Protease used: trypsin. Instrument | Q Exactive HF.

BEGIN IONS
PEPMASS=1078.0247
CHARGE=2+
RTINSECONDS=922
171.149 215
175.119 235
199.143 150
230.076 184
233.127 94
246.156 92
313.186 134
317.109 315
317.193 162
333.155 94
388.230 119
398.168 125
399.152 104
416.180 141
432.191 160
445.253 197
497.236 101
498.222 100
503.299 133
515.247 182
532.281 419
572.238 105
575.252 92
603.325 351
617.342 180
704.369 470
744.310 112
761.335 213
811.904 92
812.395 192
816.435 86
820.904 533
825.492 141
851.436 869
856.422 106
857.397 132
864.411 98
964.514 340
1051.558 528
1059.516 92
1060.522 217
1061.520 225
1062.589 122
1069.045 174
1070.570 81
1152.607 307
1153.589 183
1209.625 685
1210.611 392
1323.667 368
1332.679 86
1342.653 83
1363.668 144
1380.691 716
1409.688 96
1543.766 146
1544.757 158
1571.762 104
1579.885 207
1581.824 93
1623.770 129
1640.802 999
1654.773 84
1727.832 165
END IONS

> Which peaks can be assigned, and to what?
175.119 y1 +R, 246.156 y2 +A, 317.193 y3 +A, 388.230 y4 +A, 445.253 y5 +G, 532.281 y6 +S, 603.325 y7 +A, 704.369 y8 +T, 851.436 y9 +F, 964.514 y10 +I, 1051.558 y11 +S, 1152.607 y12 +T, 1209.625 y13 +G, 1323.667 y14 +N, 1380.691 y15 +G, 1543.766 y16 +Y, 1640.802 y17 +P, 820.904 y17++, 1727.832 y18 +S, 864.411 y18++, 199.143 b2 +VV, 313.186 b3 +N, 515.247 b5 +DS, 1623.770 b16, 1363.668 y15-NH3, 811.904 y17-H2O++, 812.395 y17-NH3++, 497.236 b5-H2O, 498.222 b5-NH3, 171.149 a2, 230.076 internal ND, 317.109 internal NDS, 416.180 internal VNDS, 432.191 internal PYGN, 1544.757 y16 isotope

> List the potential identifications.
VVNDSPYGNGTSIFTASGAAAR (high, 99%)

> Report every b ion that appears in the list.
b2, b3, b5 and b16.